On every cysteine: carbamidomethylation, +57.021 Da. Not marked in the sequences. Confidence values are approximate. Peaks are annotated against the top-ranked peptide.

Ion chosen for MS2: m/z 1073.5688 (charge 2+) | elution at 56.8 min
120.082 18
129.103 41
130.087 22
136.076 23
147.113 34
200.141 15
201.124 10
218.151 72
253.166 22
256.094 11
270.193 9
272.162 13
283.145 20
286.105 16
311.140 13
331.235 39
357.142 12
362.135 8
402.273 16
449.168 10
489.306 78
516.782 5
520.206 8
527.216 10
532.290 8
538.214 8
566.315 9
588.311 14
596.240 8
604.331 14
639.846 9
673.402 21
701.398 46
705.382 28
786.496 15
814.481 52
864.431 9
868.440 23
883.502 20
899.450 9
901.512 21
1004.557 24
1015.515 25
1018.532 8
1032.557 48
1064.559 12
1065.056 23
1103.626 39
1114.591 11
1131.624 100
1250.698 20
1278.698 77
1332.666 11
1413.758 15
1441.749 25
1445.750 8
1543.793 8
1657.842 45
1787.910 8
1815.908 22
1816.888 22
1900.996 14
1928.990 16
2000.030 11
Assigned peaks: [(120.082, "immonium F"), (129.103, "y1-H2O"), (130.087, "y1-NH3"), (136.076, "immonium Y"), (147.113, "y1"), (200.141, "y2-H2O"), (201.124, "y2-NH3"), (218.151, "y2"), (253.166, "b2-NH3"), (270.193, "b2"), (272.162, "internal-SAI"), (283.145, "internal-FY-CO"), (311.140, "internal-FY"), (331.235, "y3"), (402.273, "y4"), (489.306, "y5"), (516.782, "b10++"), (527.216, "internal-FYTD"), (566.315, "b11++"), (588.311, "b6"), (604.331, "y6"), (639.846, "b12++"), (673.402, "a7"), (701.398, "b7"), (705.382, "y7"), (814.481, "b8"), (864.431, "b16-NH3++"), (868.440, "y8"), (883.502, "b9-H2O"), (899.450, "b17-H2O++"), (901.512, "b9"), (1004.557, "a10"), (1015.515, "y9"), (1032.557, "b10"), (1064.559, "precursor-H2O++"), (1065.056, "precursor-NH3++"), (1103.626, "a11"), (1114.591, "y10"), (1131.624, "b11"), (1250.698, "a12"), (1278.698, "b12"), (1332.666, "y12"), (1413.758, "a13"), (1441.749, "b13"), (1445.750, "y13"), (1657.842, "b15"), (1787.910, "a17"), (1815.908, "b17"), (1900.996, "a18"), (1928.990, "b18"), (2000.030, "b19")]
Interpretation: IRSSSGILSMVFYTDSAIAK
How sure: confident, 99%
PTMs: none | Theoretical neutral mass: 2145.1140 Da | Error: +4.2 ppm | From protein: Neuropilin-1 (NRP1, O14786) | Neutral mass: 2145.123 Da | Residues whose order the peaks leave open: I1-R2, S3-G6

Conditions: Species: Homo sapiens. Digest: trypsin. Fragmentation | HCD.